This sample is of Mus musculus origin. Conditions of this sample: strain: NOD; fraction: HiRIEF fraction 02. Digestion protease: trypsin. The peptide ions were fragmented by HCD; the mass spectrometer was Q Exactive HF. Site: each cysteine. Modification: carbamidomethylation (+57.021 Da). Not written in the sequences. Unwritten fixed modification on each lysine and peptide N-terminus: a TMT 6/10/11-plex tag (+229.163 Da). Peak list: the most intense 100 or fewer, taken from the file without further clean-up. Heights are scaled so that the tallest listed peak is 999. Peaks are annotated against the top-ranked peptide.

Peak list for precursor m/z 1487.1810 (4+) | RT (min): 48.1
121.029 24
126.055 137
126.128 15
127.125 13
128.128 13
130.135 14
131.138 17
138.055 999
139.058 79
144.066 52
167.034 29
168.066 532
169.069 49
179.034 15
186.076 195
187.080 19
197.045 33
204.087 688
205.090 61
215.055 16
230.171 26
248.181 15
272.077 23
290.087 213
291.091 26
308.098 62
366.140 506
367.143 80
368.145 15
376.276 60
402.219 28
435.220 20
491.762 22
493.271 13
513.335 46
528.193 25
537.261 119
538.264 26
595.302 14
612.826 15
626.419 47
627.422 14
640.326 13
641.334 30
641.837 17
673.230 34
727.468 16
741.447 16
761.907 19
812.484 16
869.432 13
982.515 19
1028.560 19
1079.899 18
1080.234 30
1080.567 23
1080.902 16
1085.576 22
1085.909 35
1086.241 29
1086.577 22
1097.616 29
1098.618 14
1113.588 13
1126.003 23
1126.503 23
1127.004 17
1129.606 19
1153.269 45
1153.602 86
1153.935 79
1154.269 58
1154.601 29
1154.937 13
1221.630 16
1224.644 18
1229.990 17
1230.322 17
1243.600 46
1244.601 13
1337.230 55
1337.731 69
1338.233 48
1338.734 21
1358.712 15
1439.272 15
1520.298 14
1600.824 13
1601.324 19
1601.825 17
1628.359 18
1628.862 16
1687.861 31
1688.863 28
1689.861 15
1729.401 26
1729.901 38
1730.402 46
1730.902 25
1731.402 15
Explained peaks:
y1+	376.28
y2+	513.34
y3+	626.42
y4+	741.45
y5+	812.48
y7+	1028.56
y8+	1129.61
y10+	1358.71
b2+	402.22
b4+	640.33
b6+	869.43
b6++	435.22
b7+	982.52
b7++	491.76
b9+	1224.64
b9++	612.83
b10++	641.33
b12++	761.91
HexNAc fragment	138.06
HexNAc fragment	144.07
HexNAc-2H2O	168.07
HexNAc-H2O	186.08
HexNAc	204.09
NeuGc-H2O	290.09
NeuGc	308.10
HexHexNAc	366.14
Hex2HexNAc	528.19
Y0+++	1085.58
Y1+++	1153.27
Y1++	1729.40
intact tag	230.17
reporter	126.13
reporter	127.13
reporter	128.13
reporter	130.14
reporter	131.14
HexNAc fragment isotope	139.06
HexNAc-2H2O isotope	169.07
HexNAc-H2O isotope	187.08
HexNAc isotope	205.09
NeuGc-H2O isotope	291.09
HexHexNAc isotope	367.14
HexHexNAc 2nd isotope	368.15
y3+ isotope	627.42
b10++ isotope	641.84
Y0+++ isotope	1085.91
Y0+++ 2nd isotope	1086.24
Y0+++ 3rd isotope	1086.58
Y1+++ isotope	1153.60
Y1+++ 2nd isotope	1153.94
Y1+++ 3rd isotope	1154.27
Y1++ isotope	1729.90
Y1++ 2nd isotope	1730.40
Y1++ 3rd isotope	1730.90
Putative peptide: GDTHTQILEGLQFNLTQTSEADIHK carrying about 2691 Da of N-glycan of unsettled composition
Certainty: 0.90